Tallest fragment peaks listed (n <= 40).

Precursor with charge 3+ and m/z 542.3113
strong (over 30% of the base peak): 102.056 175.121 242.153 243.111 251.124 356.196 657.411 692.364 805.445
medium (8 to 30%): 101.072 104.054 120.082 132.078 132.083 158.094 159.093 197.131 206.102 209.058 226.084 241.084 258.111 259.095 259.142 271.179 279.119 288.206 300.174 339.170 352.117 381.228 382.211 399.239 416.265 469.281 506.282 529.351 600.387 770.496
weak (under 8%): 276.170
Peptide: NQLLQEELGALQLR
Confidence in the match: 0.99
Modifications: none
Mass error: +10.8 ppm
Matched intensity: 64%
Bond coverage: 10 of 13
Order taken from the database: N1-Q2, Q5-E7
Peaks accounted for:
y6	657.411
b2	243.111
b3	356.196
y1	175.121
E immonium	102.056
int. QL	242.153
y4	529.351
y7	770.496
y3	416.265
y5	600.387
int. EE-H2O	241.084
y9-NH3++	506.282
b2-NH3	226.084
Q immonium	101.072
b4	469.281
y2	288.206
b3-NH3	339.170
y1-NH3	158.094
y2-NH3	271.179
int. QE	258.111
int. EE	259.095
y3-NH3	399.239

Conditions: Sample details: organism: Mus musculus; material: skin; treatment: vehicle (propylene glycol, ethanol, water); time: 1 week; fraction: 4. Protein cleavage by trypsin. How were the spectra acquired? On Q Exactive, using HCD.